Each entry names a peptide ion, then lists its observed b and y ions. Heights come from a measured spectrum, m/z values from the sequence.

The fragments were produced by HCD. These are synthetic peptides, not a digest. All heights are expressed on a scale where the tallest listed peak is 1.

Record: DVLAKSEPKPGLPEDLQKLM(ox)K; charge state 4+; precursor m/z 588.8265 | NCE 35
[147.113, 0.28] <y1>;[215.103, 1.00] <b2>;[268.167, 0.42] <y4 2+>;[294.148, 0.24] <y2>;[328.187, 0.47] <b3>;
[332.197, 0.03] <y5 2+>;[388.739, 0.18] <y6 2+>;[399.224, 0.18] <b4>;[407.232, 0.22] <y3>;[446.252, 0.09] <y7 2+>;
[462.255, 0.30] <y12 3+>;[504.953, 0.01] <y13 3+>;[510.773, 0.03] <y8 2+>;[533.301, 0.02] <b10 2+>;[535.327, 0.27] <y4>;
[537.304, 0.08] <y14 3+>;[559.300, 0.73] <y9 2+>;[614.351, 0.07] <b6>;[615.842, 0.06] <y10 2+>;[618.353, 0.03] <b12 2+>;
[644.352, 0.08] <y11 2+>;[649.358, 0.02] <b18 3+>;[652.027, 0.12] <y17 3+>;[663.386, 0.15] <y5>;[675.706, 0.12] <y18 3+>;
[692.879, 0.51] <y12 2+>;[713.401, 0.12] <y19 3+>;[731.401, 0.03] <b14 2+>;[743.393, 0.17] <b7>;[756.926, 0.03] <y13 2+>;
[776.470, 0.06] <y6>;[788.914, 0.17] <b15 2+>;[805.453, 0.09] <y14 2+>;[891.497, 0.07] <y7>;[913.490, 0.08] <y16 2+>;
[968.541, 0.03] <b9>;[977.538, 0.02] <y17 2+>;[1020.539, 0.04] <y8>;[1117.592, 0.17] <y9>;[1235.699, 0.02] <b12>

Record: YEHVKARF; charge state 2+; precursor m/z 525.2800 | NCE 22
[265.124, 0.04] <b4 2+>;[293.113, 0.06] <b2>;[322.187, 0.03] <y2>;[379.227, 1.00] <y6 2+>;[393.224, 0.09] <y3>;
[430.172, 0.21] <b3>;[442.741, 0.17] <b7 2+>;[443.748, 0.11] <y7 2+>;[521.319, 0.24] <y4>;[529.241, 0.17] <b4>;
[620.388, 0.21] <y5>;[657.336, 0.04] <b5>;[728.373, 0.02] <b6>;[757.447, 0.15] <y6>

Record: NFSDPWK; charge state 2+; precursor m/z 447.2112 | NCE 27
[147.113, 0.20] <y1>;[262.119, 0.15] <b2>;[333.192, 0.11] <y2>;[349.151, 0.01] <b3>;[430.245, 1.00] <y3>;
[464.178, 0.01] <b4>;[545.272, 0.24] <y4>;[632.304, 0.88] <y5>;[779.372, 0.27] <y6>

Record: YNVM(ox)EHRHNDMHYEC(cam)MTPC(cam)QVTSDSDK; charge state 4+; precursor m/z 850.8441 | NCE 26
[147.113, 0.04] <y1>;[278.114, 0.16] <b2>;[349.172, 0.09] <y3>;[377.182, 0.06] <b3>;[520.222, 0.04] <y9 2+>;
[551.231, 0.15] <y5>;[568.748, 1.00] <y10 2+>;[581.909, 0.03] <b13 3+>;[619.272, 0.12] <y11 2+>;[624.923, 0.08] <b14 3+>;
[652.278, 0.44] <y6>;[678.266, 0.52] <b15 3+>;[721.947, 0.11] <b16 3+>;[722.298, 0.16] <b11 2+>;[751.347, 0.40] <y7>;
[755.629, 0.30] <b17 3+>;[787.980, 0.06] <b18 3+>;[790.828, 0.08] <b12 2+>;[872.359, 0.08] <b13 2+>;[879.405, 0.24] <y8>;
[917.033, 0.06] <b21 3+>;[936.881, 0.15] <b14 2+>;[1016.896, 0.22] <b15 2+>;[1039.436, 0.17] <y9>;[1082.416, 0.21] <b16 2+>;
[1132.940, 0.40] <b17 2+>;[1136.489, 0.94] <y10>;[1237.536, 0.08] <y11>

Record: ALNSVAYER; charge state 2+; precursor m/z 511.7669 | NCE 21
[175.119, 0.04] <y1>;[185.128, 0.55] <b2>;[299.171, 0.19] <b3>;[304.162, 0.05] <y2>;[319.169, 0.01] <y5 2+>;
[362.685, 0.01] <y6 2+>;[386.203, 0.13] <b4>;[419.706, 0.25] <y7 2+>;[476.248, 0.08] <y8 2+>;[485.272, 0.13] <b5>;
[538.262, 1.00] <y4>;[556.309, 0.04] <b6>;[637.330, 0.26] <y5>;[719.372, 0.01] <b7>;[724.362, 0.29] <y6>;
[838.405, 0.66] <y7>;[848.415, 0.01] <b8>;[951.489, 0.01] <y8>